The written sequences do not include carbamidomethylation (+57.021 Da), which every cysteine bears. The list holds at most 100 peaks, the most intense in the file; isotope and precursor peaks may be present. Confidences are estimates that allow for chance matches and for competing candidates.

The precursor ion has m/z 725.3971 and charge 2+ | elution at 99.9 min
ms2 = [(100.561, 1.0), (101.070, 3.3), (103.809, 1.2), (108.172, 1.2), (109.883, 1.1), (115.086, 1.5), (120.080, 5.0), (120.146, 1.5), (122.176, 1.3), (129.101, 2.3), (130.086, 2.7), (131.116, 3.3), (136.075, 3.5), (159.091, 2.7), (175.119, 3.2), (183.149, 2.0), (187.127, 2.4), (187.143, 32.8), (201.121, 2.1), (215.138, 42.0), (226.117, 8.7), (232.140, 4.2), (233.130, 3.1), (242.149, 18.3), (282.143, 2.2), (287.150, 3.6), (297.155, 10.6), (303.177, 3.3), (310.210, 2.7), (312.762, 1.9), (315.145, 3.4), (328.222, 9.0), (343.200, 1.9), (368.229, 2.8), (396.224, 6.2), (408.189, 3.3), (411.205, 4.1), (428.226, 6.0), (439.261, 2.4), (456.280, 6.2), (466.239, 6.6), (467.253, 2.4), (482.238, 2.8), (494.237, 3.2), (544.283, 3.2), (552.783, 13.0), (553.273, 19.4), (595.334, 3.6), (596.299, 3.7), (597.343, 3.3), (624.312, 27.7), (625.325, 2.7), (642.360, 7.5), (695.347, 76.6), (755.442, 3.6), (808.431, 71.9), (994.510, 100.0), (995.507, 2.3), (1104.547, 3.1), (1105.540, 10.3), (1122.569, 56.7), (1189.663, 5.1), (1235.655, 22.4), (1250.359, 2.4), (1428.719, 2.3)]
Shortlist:
* TLIQWLAASYAGR, probability 99%
Modified residues: none | Calculated monoisotopic mass: 1448.7776 Da | Precursor mass error: +1.4 ppm | Share of listed intensity explained: 84% | Bonds covered: 11 of 12 | Order not fixed by the main ion series: T1-L2
Peak annotations:
| m/z | ion |
|---|---|
| 175.119 | y1 |
| 232.140 | y2 |
| 303.177 | y3 |
| 466.239 | y4 |
| 553.273 | y5 |
| 624.312 | y6 |
| 695.347 | y7 |
| 808.431 | y8 |
| 994.510 | y9 |
| 1122.569 | y10 |
| 1235.655 | y11 |
| 215.138 | b2 |
| 328.222 | b3 |
| 456.280 | b4 |
| 642.360 | b5 |
| 755.442 | b6 |
| 1104.547 | y10-H2O |
| 1105.540 | y10-NH3 |
| 552.783 | y10-H2O 2+ |
| 310.210 | b3-H2O |
| 187.143 | a2 |
| 242.149 | internal IQ |
| 287.150 | internal QW-CO |
| 315.145 | internal QW |
| 343.200 | internal LAAS |
| 428.226 | internal IQW |
| 101.070 | imm. Q |
| 136.075 | imm. Y |
| 159.091 | imm. W |
| 995.507 | y9 isotope |

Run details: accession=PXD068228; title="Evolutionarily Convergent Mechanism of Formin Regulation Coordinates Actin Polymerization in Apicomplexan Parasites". In terms of species, the sample is from Toxoplasma gondii ME49. The sample: strain: ME49; extract: in-gel tryptic digest. Digestion of the proteins employed trypsin. Spectra were acquired on Orbitrap Eclipse.